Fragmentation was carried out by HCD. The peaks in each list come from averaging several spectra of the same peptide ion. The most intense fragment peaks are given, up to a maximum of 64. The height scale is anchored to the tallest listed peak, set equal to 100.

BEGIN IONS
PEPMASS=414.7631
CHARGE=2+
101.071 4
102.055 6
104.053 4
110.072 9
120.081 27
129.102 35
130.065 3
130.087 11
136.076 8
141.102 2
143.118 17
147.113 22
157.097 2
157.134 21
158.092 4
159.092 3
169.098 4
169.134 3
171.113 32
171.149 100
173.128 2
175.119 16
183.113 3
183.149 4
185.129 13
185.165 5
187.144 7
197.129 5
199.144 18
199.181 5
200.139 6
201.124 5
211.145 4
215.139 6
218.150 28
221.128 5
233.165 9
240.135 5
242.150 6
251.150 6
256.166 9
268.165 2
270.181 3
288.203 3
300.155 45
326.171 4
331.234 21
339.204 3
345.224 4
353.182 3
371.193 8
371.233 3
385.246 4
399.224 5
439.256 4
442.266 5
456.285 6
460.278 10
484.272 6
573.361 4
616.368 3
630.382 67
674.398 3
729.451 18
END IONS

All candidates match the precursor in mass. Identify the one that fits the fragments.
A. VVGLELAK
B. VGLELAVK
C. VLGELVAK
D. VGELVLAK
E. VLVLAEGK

Choose A, VVGLELAK. Per candidate, the matched b and y ions number 9 for A, 5 for B, 6 for C, 6 for D and 3 for E.

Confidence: 99%
Marked peaks: 147.11 = y1+, 218.15 = y2+, 331.23 = y3+, 460.28 = y4+, 573.36 = y5+, 630.38 = y6+, 729.45 = y7+, 199.14 = b2+, 256.17 = b3+, 129.10 = y1-H2O+, 130.09 = y1-NH3+, 200.14 = y2-H2O+, 201.12 = y2-NH3+, 442.27 = y4-H2O+, 171.15 = a2+, 143.12 = int GL-CO, 157.10 = int VG, 157.13 = int LA-CO, 171.11 = int GL, 185.13 = int LA, 270.18 = int VGL, 300.16 = int GLE, 399.22 = int VGLE, 102.06 = imm E